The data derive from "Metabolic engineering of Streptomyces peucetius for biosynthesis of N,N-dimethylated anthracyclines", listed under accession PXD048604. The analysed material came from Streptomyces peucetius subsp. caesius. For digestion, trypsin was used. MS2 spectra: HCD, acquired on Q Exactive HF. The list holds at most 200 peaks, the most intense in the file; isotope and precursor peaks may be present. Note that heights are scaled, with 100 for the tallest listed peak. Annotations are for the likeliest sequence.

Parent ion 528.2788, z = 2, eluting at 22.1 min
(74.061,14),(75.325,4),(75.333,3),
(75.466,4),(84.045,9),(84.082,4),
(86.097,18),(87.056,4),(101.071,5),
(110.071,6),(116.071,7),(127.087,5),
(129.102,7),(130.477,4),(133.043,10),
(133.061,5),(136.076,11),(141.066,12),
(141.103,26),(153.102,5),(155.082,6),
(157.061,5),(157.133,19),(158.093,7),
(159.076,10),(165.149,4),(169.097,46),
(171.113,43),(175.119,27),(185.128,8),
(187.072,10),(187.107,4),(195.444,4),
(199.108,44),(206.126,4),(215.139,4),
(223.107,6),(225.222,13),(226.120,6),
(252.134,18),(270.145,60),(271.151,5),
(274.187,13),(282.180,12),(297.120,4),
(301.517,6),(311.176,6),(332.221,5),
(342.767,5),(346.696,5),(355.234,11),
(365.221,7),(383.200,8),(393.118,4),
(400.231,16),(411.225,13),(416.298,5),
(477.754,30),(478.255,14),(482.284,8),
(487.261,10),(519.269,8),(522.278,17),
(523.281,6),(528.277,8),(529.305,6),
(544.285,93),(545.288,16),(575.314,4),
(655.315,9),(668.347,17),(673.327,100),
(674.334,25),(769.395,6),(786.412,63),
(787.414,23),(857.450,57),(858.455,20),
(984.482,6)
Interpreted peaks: [(175.12, "y_1"), (400.23, "y_3"), (487.26, "y_4"), (544.29, "y_5"), (673.33, "y_6"), (786.41, "y_7"), (857.45, "y_8"), (477.75, "y_9++"), (199.11, "b_2"), (270.15, "b_3"), (158.09, "y_1-NH3"), (655.32, "y_6-H2O"), (252.13, "b_3-H2O"), (365.22, "b_4-H2O"), (74.06, "a_1"), (171.11, "a_2"), (519.27, "precursor-H2O++"), (528.28, "precursor++"), (141.10, "internal PA-CO"), (157.13, "internal AL-CO"), (159.08, "internal EG-CO"), (169.10, "internal PA"), (185.13, "internal AL"), (187.07, "internal EG"), (226.12, "internal PQ"), (282.18, "internal PAL"), (411.23, "internal PALE"), (84.05, "imm E-H2O"), (86.10, "imm L/I"), (101.07, "imm Q"), (271.15, "b_3 13C"), (478.26, "y_9++ 13C"), (545.29, "y_5 13C"), (674.33, "y_6 13C"), (787.41, "y_7 13C"), (858.46, "y_8 13C")]
Peptide: TPALEGSPQR
Estimated probability: 99%
Mods: none; Calculated monoisotopic mass: 1054.5407 Da; Precursor mass error: +2.2 ppm; Matched intensity: 76%; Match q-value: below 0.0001; Source protein: Small ribosomal subunit protein uS12 (rpsL, A0ABY6ICX0); Taxon: Streptomyces peucetius; Measured neutral mass: 1054.543 Da; Order not fixed by the main ion series: P8-Q9